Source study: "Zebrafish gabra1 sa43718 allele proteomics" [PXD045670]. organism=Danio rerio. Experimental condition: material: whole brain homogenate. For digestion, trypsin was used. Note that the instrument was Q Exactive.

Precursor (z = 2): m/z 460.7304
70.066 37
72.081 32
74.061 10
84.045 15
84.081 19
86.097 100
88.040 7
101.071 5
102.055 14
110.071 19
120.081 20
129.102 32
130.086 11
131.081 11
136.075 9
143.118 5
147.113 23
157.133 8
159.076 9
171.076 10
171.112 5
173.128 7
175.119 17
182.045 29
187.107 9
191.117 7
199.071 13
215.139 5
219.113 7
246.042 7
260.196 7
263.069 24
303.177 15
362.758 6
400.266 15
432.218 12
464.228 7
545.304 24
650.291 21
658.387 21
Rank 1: DM[Oxidation]IIEQR, probability 99%
Monoisotopic mass: 919.4433 Da
Matched intensity: 41%
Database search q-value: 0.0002
From protein: Vigilin (hdlbpa, A0A8M2BDG6)
Position in protein: 514-520
Fragment matches: 175.119 [y1 +R] | 303.177 [y2 +Q] | 432.218 [y3 +E] | 545.304 [y4 +I] | 658.387 [y5 +I] | 263.069 [b2 +DM[Oxidation]] | 199.071 [b2-CH4SO] | 88.040 [a1] | 84.045 [imm(E-H2O)] | 86.097 [imm(L/I)] | 101.071 [imm(Q)] | 102.055 [imm(E)]